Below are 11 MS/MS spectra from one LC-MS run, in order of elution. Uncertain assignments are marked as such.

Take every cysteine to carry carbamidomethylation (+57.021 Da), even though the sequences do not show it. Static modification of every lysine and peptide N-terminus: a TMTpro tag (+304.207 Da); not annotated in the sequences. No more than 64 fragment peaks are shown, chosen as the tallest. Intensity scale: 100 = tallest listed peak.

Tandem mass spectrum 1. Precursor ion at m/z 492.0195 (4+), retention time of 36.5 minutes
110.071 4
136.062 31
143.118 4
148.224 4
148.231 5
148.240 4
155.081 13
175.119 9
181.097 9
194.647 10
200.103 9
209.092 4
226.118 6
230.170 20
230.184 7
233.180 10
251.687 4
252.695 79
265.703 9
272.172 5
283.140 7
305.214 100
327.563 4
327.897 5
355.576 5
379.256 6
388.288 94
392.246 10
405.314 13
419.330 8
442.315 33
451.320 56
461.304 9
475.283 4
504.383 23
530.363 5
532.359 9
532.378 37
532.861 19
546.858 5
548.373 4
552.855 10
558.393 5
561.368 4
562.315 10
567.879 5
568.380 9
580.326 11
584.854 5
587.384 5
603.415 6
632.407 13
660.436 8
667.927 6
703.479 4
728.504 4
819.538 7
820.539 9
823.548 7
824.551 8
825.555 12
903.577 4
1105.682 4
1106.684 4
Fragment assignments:
  305.214 tag ion
  392.246 b1
  442.315 y2^2+
  451.320 y1
  475.283 b2-H2O
  562.315 b3-H2O
  580.326 b3
Possible identities: {"STSTS[Phospho]SM[Oxidation]KK": "40%", "STST[Phospho]SSM[Oxidation]KK": "20%", "STSTSS[Phospho]M[Oxidation]KK": "20%", "ST[Phospho]STSSM[Oxidation]KK": "5%"}
The doubt is over which residue is modified.
Organism: Homo sapiens

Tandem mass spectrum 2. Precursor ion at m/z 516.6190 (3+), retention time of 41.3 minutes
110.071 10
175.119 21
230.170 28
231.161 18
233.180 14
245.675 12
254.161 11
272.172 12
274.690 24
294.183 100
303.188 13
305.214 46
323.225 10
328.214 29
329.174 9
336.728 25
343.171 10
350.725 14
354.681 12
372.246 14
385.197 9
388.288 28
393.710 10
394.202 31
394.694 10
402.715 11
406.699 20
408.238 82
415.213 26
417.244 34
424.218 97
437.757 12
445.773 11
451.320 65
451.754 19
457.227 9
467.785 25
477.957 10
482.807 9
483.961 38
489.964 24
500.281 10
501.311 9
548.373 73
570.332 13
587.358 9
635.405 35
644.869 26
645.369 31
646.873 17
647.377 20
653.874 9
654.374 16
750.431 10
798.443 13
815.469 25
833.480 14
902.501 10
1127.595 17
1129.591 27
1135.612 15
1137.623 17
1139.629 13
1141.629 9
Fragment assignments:
  231.161 b1^2+
  274.690 y2^2+
  294.183 b3-H3PO4^2+
  305.214 tag ion
  343.171 b3^2+
  350.725 b4-H3PO4^2+
  408.238 b5-H3PO4^2+
  451.320 y1
  451.754 b6-H3PO4^2+
  457.227 b5^2+
  483.961 precursor-H3PO4^3+
  500.281 b7-H3PO4^2+
  501.311 b2-NH3
  548.373 y2
  587.358 b3-H3PO4
  635.405 y3
  750.431 y4
  815.469 b5-H3PO4
  902.501 b6-H3PO4
Possible identities: {"RGS[Phospho]IDSPK": "99%"}
Molecular formula: C51[13C]14H113N14[15N]4O22P | Organism: Homo sapiens | Residues whose order the peaks leave open: G2-S3

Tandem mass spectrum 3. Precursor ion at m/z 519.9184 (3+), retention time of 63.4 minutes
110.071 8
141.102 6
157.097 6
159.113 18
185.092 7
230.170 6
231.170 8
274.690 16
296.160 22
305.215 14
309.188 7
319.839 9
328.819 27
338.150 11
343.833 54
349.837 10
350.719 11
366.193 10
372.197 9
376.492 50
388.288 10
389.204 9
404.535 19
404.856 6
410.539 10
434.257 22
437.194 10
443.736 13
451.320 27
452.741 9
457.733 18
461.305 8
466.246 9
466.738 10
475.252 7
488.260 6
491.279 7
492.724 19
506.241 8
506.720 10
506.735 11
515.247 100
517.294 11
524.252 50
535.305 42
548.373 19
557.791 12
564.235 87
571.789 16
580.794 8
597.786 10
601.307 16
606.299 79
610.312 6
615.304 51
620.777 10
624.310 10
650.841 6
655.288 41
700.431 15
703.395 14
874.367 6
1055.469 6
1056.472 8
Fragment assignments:
  110.071 immonium H
  231.170 y2
  305.215 tag ion
  309.188 b3-H3PO4^2+
  389.204 b4-H3PO4^2+
  457.733 b5-H3PO4^2+
  506.720 b5^2+
  515.247 b6-H3PO4^2+
  564.235 b6^2+
  571.789 b7-H3PO4^2+
  610.312 b2-H2O
  615.304 b8-H3PO4^2+
  620.777 b7^2+
  655.288 b8-H2O^2+
Possible identities: {"S[Phospho]RSCHDLSVL": "65%", "SRS[Phospho]CHDLSVL": "35%"}
The doubt is over which residue is modified.
Organism: Homo sapiens

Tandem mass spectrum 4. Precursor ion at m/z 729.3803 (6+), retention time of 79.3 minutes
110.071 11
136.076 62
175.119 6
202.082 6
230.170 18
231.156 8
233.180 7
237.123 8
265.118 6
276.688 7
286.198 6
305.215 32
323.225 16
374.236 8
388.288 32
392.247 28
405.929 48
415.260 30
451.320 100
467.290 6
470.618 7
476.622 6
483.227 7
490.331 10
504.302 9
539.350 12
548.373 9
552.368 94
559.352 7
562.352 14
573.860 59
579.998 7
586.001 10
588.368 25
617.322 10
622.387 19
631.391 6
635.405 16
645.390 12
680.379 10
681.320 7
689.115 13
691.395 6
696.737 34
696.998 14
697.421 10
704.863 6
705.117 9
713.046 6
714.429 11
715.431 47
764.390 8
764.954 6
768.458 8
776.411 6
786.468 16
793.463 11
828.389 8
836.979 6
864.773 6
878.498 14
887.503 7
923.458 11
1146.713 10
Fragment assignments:
  136.076 immonium Y
  202.082 internal-SGG
  237.123 internal-TY-CO
  265.118 internal-TY
  276.688 y2^2+
  305.215 tag ion
  392.247 b1
  451.320 y1
  490.331 internal-GK
  539.350 b5^2+
  552.368 y2
  562.352 internal-KE
  573.860 b6-H3PO4^2+
  588.368 b3
  622.387 b7-H3PO4^2+
  645.390 b4
  691.395 internal-KEE
  697.421 y3-H2O
  713.046 precursor-H3PO4^6+
  714.429 b9-H3PO4^2+
  715.431 y3
  764.390 y13-H2O^2+
  764.954 b10-H3PO4^2+
  768.458 y4-H2O
  786.468 y4
  793.463 b11-H3PO4^2+
  836.979 b12-H3PO4^2+
  887.503 b13-H3PO4^2+
  1146.713 b6-H3PO4
Possible identities: {"SPVGKS[Phospho]PPSTGSTYGSSQKEESAASGGAAYTK": "90%"}
Molecular formula: C161[13C]28H305N40[15N]8O66P | Organism: Homo sapiens | Residues whose order the peaks leave open: P2-V3, S6-A28

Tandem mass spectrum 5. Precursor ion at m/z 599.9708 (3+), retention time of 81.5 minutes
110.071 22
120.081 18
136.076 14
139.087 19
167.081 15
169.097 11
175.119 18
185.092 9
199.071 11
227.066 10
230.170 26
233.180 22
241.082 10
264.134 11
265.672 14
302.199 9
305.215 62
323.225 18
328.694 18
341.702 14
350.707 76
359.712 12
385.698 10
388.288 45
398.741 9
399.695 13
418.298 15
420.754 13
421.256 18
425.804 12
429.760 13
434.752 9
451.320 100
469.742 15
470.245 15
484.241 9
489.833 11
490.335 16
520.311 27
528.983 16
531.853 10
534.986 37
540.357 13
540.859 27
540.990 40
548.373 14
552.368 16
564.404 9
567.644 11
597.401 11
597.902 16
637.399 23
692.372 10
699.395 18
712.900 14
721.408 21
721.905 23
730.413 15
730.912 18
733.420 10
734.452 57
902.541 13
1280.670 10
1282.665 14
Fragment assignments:
  265.672 b2-H3PO4^2+
  305.215 tag ion
  399.695 b4-H3PO4^2+
  451.320 y1
  637.399 y2
  734.452 y3
  902.541 y5
Possible identities: {"S[Phospho]RTS[Phospho]PAPWK": "90%", "S[Phospho]RT[Phospho]SPAPWK": "5%"}
The doubt is over which residue is modified.
Molecular formula: C62[13C]14H124N16[15N]4O25P2 | Organism: Homo sapiens | Residues whose order the peaks leave open: S1-S4, P5-A6

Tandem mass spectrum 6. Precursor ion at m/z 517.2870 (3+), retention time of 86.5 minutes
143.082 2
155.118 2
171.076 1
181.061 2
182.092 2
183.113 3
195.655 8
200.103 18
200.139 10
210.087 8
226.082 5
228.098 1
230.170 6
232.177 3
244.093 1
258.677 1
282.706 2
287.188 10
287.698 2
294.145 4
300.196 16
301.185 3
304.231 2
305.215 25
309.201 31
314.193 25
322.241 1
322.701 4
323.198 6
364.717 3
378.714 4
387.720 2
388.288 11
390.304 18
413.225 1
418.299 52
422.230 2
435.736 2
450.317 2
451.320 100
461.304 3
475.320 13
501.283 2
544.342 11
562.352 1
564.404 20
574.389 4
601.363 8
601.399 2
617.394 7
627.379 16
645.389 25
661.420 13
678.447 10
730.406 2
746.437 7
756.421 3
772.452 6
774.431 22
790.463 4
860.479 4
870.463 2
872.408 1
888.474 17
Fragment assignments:
  226.082 internal-EN-H2O
  244.093 internal-EN
  282.706 y2^2+
  305.215 tag ion
  390.304 a1
  418.299 b1
  451.320 y1
  475.320 b2
  544.342 b3-H2O
  562.352 b3
  564.404 y2
  645.389 b4-H3PO4
  661.420 y3-NH3
  678.447 y3
  774.431 b5-H3PO4
  790.463 y4-NH3
  872.408 b5
  888.474 b6-H3PO4
Possible identities: {"IGST[Phospho]ENLK": "70%", "IGS[Phospho]TENLK": "25%"}
The doubt is over which residue is modified.
Organism: Homo sapiens

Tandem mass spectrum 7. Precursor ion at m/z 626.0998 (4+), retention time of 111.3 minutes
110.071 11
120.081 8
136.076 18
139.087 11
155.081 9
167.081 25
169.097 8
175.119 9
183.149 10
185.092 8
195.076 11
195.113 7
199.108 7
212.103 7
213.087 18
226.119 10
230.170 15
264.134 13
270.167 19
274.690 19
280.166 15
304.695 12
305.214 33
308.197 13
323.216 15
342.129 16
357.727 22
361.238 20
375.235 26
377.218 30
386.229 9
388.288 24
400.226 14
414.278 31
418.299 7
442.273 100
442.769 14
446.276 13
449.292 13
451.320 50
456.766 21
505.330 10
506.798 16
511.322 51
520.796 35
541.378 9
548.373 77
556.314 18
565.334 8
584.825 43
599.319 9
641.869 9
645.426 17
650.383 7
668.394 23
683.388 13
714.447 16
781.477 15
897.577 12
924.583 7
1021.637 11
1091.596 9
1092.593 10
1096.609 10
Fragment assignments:
  110.071 immonium H
  136.076 immonium Y
  195.113 internal-PP
  199.108 internal-TP
  270.167 b2^2+
  274.690 y2^2+
  305.214 tag ion
  308.197 internal-PPL
  323.216 y3^2+
  357.727 y4-H3PO4^2+
  375.235 b4^2+
  414.278 a1
  442.273 b1
  451.320 y1
  456.766 b5^2+
  520.796 b6^2+
  548.373 y2
  556.314 b7^2+
  584.825 b8^2+
  599.319 internal-PPLYQ
  645.426 y3
  714.447 y4-H3PO4
  924.583 y6-H3PO4
  1021.637 y7-H3PO4
Possible identities: {"HPPLYQAGLTPPLS[Phospho]PPK": "99%"}
Molecular formula: C102[13C]14H184N23[15N]4O31P | Organism: Homo sapiens | Residues whose order the peaks leave open: P3-L4, L9-S14

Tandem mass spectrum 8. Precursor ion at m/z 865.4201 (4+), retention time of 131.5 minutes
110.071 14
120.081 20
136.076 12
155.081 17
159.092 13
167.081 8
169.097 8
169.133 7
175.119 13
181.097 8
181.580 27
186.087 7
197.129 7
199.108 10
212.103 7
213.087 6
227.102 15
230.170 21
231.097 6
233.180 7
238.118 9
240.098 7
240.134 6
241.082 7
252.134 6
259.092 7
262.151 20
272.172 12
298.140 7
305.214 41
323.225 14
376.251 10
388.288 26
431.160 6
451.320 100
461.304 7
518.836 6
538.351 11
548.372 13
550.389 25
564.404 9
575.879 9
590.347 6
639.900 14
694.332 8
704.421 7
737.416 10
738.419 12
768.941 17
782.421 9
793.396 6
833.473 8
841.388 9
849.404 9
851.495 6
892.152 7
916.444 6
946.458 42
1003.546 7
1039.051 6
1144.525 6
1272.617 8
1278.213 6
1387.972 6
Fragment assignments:
  136.076 immonium Y
  159.092 immonium W
  305.214 tag ion
  451.320 y1
  518.836 b4^2+
  550.389 y2
  639.900 b6^2+
  704.421 b7^2+
  768.941 b8^2+
  851.495 y4
  1003.546 b13-H3PO4^2+
Possible identities: {"KVAELEEEQSQGS[Phospho]SSYS[Phospho]DWVK": "10%", "KVAELEEEQSQGS[Phospho]S[Phospho]SYSDWVK": "10%", "KVAELEEEQS[Phospho]QGSSSYS[Phospho]DWVK": "10%", "KVAELEEEQS[Phospho]QGSSSY[Phospho]SDWVK": "5%"}
The doubt is over which residue is modified.

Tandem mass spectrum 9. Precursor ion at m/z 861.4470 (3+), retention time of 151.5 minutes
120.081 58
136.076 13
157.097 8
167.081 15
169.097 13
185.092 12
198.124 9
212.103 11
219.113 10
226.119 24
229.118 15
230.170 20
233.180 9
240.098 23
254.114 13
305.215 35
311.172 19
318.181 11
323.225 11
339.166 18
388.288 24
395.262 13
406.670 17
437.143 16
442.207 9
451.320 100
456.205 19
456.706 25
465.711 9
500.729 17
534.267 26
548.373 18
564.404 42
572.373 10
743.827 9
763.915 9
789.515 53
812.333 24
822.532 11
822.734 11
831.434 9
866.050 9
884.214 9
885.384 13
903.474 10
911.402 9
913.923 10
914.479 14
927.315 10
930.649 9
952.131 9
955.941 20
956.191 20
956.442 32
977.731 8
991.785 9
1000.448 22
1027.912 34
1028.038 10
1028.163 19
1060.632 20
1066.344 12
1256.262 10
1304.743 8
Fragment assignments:
  120.081 immonium F
  305.215 tag ion
  318.181 internal-VAF
  395.262 y4^2+
  451.320 y1
  534.267 b2-H3PO4
  564.404 y2
  789.515 y4
  812.333 b4-H2O
  831.434 b5-H3PO4
  911.402 b5-H2O
  1000.448 b6
  1060.632 y7
Possible identities: {"CS[Phospho]PTVAFVEFPSSPQLK": "90%"}
Molecular formula: C102[13C]14H183N22[15N]4O35PS | Organism: Homo sapiens | Residues whose order the peaks leave open: C1-A6, F7-F10, P11-S13, P14-Q15

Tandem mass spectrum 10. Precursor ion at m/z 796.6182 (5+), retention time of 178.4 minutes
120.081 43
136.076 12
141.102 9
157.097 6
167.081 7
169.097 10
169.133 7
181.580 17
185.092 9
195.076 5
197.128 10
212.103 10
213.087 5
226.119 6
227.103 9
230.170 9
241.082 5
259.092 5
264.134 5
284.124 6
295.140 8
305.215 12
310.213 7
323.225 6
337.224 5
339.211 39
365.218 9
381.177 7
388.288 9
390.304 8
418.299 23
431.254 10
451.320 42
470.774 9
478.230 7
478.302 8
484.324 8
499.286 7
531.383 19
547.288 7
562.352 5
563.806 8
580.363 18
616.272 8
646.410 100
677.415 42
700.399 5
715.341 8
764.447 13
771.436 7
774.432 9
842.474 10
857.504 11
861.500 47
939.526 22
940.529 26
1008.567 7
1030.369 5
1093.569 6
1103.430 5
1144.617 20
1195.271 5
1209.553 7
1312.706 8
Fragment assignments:
  120.081 immonium F
  141.102 internal-PA-CO
  157.097 internal-PS-CO
  167.081 internal-PS-H2O
  169.097 internal-PA
  169.133 internal-PV-CO
  185.092 internal-PS
  197.128 internal-PV
  212.103 internal-PN
  213.087 internal-DP
  227.103 internal-EP
  284.124 internal-GEP
  305.215 tag ion
  310.213 internal-PVL
  339.211 y3^2+
  365.218 internal-PAPV
  381.177 internal-PPAD
  390.304 a1
  418.299 b1
  431.254 y5^2+
  451.320 y1
  478.230 internal-PPPAD
  478.302 internal-PAPVL
  531.383 b2
  562.352 y2-H2O
  580.363 y2
  646.410 b3
  677.415 y3
  764.447 y4
  857.504 b5
  861.500 y5
  1008.567 y6
  1144.617 b8
  1312.706 b10
Possible identities: {"ILDPNTGEPAPVLSS[Phospho]PPPADVSTFLAFPSPEK": "55%", "ILDPNTGEPAPVLS[Phospho]SPPPADVSTFLAFPSPEK": "15%", "ILDPNTGEPAPVLSSPPPADVS[Phospho]TFLAFPSPEK": "10%", "ILDPNTGEPAPVLSSPPPADVST[Phospho]FLAFPSPEK": "5%"}
The doubt is over which residue is modified.
Organism: Homo sapiens

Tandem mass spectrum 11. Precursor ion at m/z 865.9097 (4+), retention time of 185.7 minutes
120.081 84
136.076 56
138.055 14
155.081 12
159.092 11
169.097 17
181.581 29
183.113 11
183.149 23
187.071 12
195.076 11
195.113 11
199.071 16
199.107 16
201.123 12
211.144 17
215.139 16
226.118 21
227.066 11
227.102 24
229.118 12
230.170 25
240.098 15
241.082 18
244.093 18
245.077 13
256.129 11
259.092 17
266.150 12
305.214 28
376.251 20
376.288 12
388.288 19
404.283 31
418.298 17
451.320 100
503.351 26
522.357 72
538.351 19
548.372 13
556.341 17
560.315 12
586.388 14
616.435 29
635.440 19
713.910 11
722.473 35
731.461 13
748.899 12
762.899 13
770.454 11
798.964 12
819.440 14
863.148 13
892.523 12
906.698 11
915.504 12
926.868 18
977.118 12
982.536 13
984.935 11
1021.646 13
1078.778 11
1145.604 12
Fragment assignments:
  305.214 tag ion
  376.288 a1
  404.283 b1
  451.320 y1
  503.351 b2
  522.357 y2
  616.435 b3
  635.440 y3
  722.473 y4
  731.461 b4
  915.504 b6-H3PO4
  1145.604 b8-H3PO4
Possible identities: {"VVIDS[Phospho]DTEDS[Phospho]GSDENLDQELLSLAK": "35%", "VVIDS[Phospho]DTEDSGS[Phospho]DENLDQELLSLAK": "25%", "VVIDSDT[Phospho]EDS[Phospho]GSDENLDQELLSLAK": "10%", "VVIDSDT[Phospho]EDSGS[Phospho]DENLDQELLSLAK": "10%"}
The doubt is over which residue is modified.

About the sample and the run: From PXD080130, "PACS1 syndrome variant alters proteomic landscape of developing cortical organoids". The sample analysed here came from Homo sapiens. The digesting enzyme was trypsin. Instrument: Orbitrap Fusion Lumos (fragmentation by HCD).